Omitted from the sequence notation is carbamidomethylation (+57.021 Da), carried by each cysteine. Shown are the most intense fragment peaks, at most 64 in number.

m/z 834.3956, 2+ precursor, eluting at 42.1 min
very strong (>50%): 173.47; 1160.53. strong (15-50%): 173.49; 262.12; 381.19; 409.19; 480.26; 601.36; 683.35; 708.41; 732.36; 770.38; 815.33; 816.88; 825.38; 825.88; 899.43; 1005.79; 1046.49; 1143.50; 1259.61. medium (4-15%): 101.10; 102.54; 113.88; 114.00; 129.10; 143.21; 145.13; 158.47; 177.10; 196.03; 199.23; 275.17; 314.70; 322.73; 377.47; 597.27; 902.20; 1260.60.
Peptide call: GFGFVNFESHEAAQK, 99%
PTMs: none; Elemental formula: C76H106N20O23; Mass error: +1.6 ppm; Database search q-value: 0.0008; Protein match: Polyadenylate-binding protein (SJAG_01222, B6K033); Protein positions: 301-315; Species: Schizosaccharomyces japonicus; Observed mass: 1666.777 Da; Order taken from the database: G1-F2, H10-A13, Q14-K15
Annotation:
  129.10 y1-H2O+
  177.10 a2+
  262.12 b3+
  275.17 y2+
  381.19 a4+
  409.19 b4+
  683.35 y6+
  732.36 y13++
  770.38 y7+
  825.38 p-H2O++
  825.88 p-NH3++
  899.43 y8+
  1046.49 y9+
  1143.50 y10-NH3+
  1160.53 y10+
  1259.61 y11+

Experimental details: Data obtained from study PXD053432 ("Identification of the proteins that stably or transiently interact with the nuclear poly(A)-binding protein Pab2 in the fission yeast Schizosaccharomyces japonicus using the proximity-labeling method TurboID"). Derived from Schizosaccharomyces japonicus. Sample details: material: vegetative cells; genotype: parental strain (untagged); treatment: no bait (parental control); extract: streptavidin enrichment of biotinylated proteins. Enzyme: trypsin. Instrument: Orbitrap Fusion, HCD.